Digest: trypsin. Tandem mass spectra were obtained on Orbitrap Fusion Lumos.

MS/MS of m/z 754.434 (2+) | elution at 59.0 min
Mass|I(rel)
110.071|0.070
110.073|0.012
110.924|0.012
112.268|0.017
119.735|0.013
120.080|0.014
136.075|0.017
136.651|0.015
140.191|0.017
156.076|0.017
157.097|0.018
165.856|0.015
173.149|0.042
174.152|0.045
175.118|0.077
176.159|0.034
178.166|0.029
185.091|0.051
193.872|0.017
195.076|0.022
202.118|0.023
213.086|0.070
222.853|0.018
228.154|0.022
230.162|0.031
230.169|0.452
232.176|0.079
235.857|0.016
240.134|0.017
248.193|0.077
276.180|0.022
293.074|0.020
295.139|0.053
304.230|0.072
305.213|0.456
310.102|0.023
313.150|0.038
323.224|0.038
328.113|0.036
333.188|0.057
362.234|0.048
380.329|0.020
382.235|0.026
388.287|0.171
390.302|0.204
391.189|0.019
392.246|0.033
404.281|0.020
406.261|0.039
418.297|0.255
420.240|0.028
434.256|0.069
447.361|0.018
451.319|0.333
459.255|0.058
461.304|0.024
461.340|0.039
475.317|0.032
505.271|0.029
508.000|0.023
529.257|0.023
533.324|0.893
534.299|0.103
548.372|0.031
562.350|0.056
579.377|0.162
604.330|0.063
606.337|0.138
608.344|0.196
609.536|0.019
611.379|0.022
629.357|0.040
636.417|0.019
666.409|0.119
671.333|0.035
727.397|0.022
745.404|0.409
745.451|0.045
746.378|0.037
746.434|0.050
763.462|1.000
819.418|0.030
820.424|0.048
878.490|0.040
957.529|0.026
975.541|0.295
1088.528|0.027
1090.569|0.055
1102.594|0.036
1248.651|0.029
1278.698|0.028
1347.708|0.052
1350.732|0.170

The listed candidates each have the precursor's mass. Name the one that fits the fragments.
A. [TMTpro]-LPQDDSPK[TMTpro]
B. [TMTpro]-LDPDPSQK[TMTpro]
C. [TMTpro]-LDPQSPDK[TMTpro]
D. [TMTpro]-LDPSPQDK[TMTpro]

B

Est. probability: 0.99
Labelled peaks:
| m/z | ion |
|---|---|
| 157.097 | PS-CO internal |
| 185.091 | PS internal |
| 213.086 | DP internal |
| 295.139 | PSQ-H2O internal |
| 305.213 | whole tag |
| 313.150 | PSQ internal |
| 328.113 | DPD internal |
| 382.235 | y4++ |
| 390.302 | a1 |
| 418.297 | b1 |
| 451.319 | y1 |
| 533.324 | b2 |
| 562.350 | y2-NH3 |
| 579.377 | y2 |
| 666.409 | y3 |
| 727.397 | b4-H2O |
| 745.404 | b4 |
| 745.451 | y4-H2O |
| 746.434 | y4-NH3 |
| 763.462 | y4 |
| 878.490 | y5 |
| 957.529 | y6-H2O |
| 975.541 | y6 |
| 1090.569 | y7 |